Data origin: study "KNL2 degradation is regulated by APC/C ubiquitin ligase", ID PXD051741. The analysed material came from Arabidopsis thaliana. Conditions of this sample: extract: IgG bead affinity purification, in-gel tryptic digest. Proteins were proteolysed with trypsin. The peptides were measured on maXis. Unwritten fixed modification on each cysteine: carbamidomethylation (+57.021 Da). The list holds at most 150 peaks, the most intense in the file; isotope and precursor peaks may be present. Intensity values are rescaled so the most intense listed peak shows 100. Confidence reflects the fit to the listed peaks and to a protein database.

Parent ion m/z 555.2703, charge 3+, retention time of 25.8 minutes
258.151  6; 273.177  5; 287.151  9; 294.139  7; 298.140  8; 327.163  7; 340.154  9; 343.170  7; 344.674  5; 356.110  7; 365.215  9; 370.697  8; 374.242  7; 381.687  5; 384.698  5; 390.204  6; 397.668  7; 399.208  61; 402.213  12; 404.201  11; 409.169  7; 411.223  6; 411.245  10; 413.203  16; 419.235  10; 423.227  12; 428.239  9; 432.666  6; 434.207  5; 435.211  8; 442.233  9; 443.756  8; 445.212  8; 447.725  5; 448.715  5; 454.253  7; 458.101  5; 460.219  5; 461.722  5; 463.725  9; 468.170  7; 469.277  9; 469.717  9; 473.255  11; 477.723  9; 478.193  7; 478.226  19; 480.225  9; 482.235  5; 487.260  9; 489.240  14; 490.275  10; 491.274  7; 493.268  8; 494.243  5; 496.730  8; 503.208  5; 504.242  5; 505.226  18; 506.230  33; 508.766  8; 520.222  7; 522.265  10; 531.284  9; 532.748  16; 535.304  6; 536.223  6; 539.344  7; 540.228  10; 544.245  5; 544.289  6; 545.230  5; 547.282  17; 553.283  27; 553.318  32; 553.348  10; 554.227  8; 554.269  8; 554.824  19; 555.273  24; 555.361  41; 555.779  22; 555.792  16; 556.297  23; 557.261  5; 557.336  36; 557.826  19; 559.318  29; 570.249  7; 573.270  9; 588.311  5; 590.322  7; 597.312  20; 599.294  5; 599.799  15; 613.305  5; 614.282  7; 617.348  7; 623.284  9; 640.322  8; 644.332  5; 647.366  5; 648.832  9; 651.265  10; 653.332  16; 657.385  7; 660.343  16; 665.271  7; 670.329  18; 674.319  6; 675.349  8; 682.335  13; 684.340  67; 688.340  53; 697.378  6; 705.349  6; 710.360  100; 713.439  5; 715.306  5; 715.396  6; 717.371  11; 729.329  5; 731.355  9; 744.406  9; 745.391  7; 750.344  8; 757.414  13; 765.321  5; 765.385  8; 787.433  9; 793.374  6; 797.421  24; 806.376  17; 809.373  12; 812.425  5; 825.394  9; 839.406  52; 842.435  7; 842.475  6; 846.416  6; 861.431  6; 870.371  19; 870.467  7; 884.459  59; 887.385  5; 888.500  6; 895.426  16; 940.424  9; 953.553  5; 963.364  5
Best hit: FRPEASHEGYAPFR, fairly high
Modified residues: none; Molecular formula: C76H106N22O21; Mass error: -0.7 ppm
Fragment annotation: 710.36 is y6 | 688.34 is b6 | 839.41 is y7 | 506.23 is b9^2+ | 670.33 is b6-18 | 413.20 is b7^2+ | 653.33 is y5 | 660.34 is a6 | 402.21 is y3-17 | 473.26 is y4-17 | 404.20 is b7-18^2+ | 490.28 is y4 | 419.24 is y3 | 480.23 is y8-17^2+ | 287.15 is b2-17 | 623.28 is b11^2+ | 477.72 is b8^2+ | 825.39 is b7 | 298.14 is PEA internal | 750.34 is y13-17^2+ | 614.28 is b11-18^2+ | 344.67 is b6^2+